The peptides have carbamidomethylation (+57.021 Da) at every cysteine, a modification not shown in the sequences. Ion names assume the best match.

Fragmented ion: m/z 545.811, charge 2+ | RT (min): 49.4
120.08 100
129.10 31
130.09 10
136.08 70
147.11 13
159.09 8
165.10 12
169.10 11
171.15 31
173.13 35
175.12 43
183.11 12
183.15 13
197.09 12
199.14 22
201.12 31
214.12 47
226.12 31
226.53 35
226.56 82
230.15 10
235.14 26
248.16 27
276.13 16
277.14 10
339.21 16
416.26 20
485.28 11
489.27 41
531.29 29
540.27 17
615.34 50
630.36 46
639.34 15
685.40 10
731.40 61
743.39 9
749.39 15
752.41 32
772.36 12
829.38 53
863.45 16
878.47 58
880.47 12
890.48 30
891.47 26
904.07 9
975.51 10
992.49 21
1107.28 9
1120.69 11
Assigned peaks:
* 129.10 = y1-H2O
* 130.09 = y1-NH3
* 136.08 = Y immonium
* 147.11 = y1
* 183.15 = a2
* 230.15 = y2-H2O
* 248.16 = y2
* 339.21 = b3
* 489.27 = y8 2+
* 540.27 = y4
* 639.34 = y5
* 752.41 = y6
* 863.45 = y7-NH3
* 880.47 = y7
Best hit: LPQLVYETK (0.99)
Monoisotopic mass: 1089.6070 Da | Share of listed intensity explained: 23% | Cleavages seen: 7 of 8 | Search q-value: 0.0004 | Observed mass: 1089.607 Da
Probably co-isolated: VNFTVDQIR, charge 2, m/z 546.30; its peaks: y1 175.12, b2 214.12, y3 416.26, y4 531.29, y5 630.36, y6 731.40, y7 878.47

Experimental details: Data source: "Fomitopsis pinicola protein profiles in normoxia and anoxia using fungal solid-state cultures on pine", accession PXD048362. Taxonomy: Fomitopsis pinicola. Enzyme: trypsin. Acquisition was done on Orbitrap Exploris 480.